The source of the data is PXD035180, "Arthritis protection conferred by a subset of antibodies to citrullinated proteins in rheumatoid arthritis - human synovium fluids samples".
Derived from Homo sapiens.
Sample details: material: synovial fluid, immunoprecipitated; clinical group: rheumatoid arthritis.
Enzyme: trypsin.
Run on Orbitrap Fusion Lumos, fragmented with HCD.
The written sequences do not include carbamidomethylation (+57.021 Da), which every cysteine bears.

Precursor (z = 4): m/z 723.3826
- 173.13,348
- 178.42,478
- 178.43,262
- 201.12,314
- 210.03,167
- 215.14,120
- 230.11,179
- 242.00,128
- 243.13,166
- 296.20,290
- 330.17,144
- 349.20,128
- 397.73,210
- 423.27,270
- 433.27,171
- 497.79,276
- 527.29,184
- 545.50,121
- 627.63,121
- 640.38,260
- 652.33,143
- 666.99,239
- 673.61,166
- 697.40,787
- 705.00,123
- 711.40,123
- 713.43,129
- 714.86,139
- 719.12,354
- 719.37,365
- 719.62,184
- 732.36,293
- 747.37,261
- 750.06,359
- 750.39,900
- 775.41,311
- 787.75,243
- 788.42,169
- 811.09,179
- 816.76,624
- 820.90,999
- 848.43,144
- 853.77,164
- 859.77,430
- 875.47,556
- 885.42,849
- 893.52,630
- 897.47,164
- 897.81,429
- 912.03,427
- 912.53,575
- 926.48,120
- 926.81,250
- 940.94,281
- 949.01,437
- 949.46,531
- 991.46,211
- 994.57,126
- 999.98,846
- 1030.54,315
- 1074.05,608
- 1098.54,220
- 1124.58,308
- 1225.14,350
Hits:
- LSLESLTSYFSIESSTKGDVKGSVLSR (90%)
Formula: C126H208N32O45
Theoretical neutral mass: 2889.4971 Da
Precursor error: +1.4 ppm
Explained intensity: 41%
Bonds covered: 12 of 26
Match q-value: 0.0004
Organism: Homo sapiens
Measured neutral mass: 2889.501 Da
Annotated peaks:
173.13  a2
201.12  b2
296.20  b3-18
330.17  int. SLE
423.27  y8^2
719.12  p-17^4
719.37  p-17^4+i
719.62  p-17^4+2i
750.06  y21^3
750.39  y21^3+i
775.41  y15^2
787.75  y22^3
816.76  y23^3
859.77  y24^3
875.47  y17^2
897.47  y25^3
897.81  y25^3+i
926.48  y26^3
926.81  y26^3+i
949.01  y18^2
1030.54  y19^2
1074.05  y20^2
1124.58  y21^2